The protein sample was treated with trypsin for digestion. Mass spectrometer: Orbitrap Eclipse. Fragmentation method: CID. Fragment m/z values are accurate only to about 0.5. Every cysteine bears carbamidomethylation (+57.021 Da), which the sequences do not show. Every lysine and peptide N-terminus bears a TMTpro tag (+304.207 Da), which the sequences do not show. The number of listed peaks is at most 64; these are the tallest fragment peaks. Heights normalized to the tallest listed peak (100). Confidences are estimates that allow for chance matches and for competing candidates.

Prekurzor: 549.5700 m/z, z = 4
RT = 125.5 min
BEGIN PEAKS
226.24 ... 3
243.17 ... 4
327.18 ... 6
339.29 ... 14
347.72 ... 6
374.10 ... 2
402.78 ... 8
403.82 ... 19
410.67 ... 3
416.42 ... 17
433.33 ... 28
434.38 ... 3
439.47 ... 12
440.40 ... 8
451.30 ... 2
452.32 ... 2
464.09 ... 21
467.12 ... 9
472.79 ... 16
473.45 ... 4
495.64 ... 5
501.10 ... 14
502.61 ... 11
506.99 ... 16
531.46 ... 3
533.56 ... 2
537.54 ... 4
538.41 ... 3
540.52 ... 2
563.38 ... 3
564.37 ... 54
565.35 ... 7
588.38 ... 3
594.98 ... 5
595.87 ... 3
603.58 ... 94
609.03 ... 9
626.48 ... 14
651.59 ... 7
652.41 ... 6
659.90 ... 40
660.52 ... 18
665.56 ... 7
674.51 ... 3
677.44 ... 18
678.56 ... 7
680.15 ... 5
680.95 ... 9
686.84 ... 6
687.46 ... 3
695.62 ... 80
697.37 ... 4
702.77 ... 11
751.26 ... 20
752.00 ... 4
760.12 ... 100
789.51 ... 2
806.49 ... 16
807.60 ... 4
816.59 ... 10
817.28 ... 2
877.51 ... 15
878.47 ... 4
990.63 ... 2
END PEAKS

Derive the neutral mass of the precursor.
Neutral mass: 2194.251 Da; formula: (m/z − 1.00728) × 4.

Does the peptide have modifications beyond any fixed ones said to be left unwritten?
No modification to report.

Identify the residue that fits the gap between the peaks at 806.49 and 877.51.
The interval measures 71.02 and matches alanine (A), residue mass 71.04.

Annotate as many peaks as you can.
y4 2+	416.42
y5 2+ +L	472.79
y7 2+ +NF	603.58
y8 2+ +L	659.90
y9 2+ +A	695.62
y10 2+ +E	760.12
y10 3+	506.99
y11 2+ +L	816.59
b1 +Q	433.33
b2 +M	564.37
b3 +L	677.44
b4 +E	806.49
b4 2+	403.82
b5 +A	877.51
b5 2+	439.47
b6 +L	990.63
b8 2+ +NF	626.48
b4-NH3	789.51
y9 3+ or y5-H2O 2+	464.09
b10 2+ or y10-H2O 2+	751.26
b1 isotope	434.38
b2 isotope	565.35
b3 isotope	678.56
b5 isotope	878.47

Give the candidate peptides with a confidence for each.
QMLEALNFLHSKR
Estimated confidence: 0.99

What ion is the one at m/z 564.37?
You are looking at b2 at m/z 564.37, which corresponds to the first 2 residues (QM), charge 1+.

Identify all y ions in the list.
y4, y5, y7, y8, y9, y10 and y11.